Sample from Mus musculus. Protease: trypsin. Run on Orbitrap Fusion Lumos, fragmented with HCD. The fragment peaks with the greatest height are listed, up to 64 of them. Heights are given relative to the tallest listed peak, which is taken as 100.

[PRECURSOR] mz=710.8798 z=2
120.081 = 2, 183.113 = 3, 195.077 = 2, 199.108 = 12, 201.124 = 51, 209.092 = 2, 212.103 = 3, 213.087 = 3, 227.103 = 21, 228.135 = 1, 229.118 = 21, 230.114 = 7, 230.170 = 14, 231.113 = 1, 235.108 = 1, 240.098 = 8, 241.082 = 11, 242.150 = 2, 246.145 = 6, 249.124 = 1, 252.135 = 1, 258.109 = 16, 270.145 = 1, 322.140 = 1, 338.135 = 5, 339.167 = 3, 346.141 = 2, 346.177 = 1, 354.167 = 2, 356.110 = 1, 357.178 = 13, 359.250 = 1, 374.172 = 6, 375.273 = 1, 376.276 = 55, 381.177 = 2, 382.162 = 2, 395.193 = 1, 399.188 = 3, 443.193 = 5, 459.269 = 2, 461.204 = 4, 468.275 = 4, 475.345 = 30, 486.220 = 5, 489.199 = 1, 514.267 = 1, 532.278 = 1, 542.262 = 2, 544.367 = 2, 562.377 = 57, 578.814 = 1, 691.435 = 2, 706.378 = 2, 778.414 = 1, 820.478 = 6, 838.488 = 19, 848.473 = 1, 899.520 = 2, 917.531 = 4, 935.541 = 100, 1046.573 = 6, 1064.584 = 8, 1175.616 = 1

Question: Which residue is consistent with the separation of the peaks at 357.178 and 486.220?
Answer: They sit 129.042 apart, and that matches glutamate (E) (residue mass 129.043).

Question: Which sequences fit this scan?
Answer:
- DLQEPEFSVK[+229.1629], secure

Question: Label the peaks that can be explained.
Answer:
120.081,immonium F
199.108,internal EP-28
201.124,a2
209.092,internal EP-18
227.103,internal EP
229.118,b2
230.114,internal QE-28
230.170,tag ion
235.108,internal FS
240.098,internal QE-18
242.150,internal LQ
258.109,internal QE
339.167,b3-18
357.178,b3
359.250,y1-17
374.172,internal PEF
376.276,y1
459.269,y6-18^2
461.204,internal PEFS
468.275,y6^2
475.345,y2
486.220,b4
544.367,y3-18
562.377,y3
691.435,y4-18
820.478,y5-18
838.488,y5
917.531,y6-18
935.541,y6
1046.573,y7-18
1064.584,y7
1175.616,y8-17

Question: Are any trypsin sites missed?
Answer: Missed cleavages: none.

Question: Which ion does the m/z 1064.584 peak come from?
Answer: m/z 1064.584, ion y7, the last 7 residues (EPEFSVK), charge 1+.

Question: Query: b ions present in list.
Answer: b2, b3 and b4.

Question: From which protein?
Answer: Histamine N-methyltransferase (Hnmt, Q91VF2), residues 266 to 275.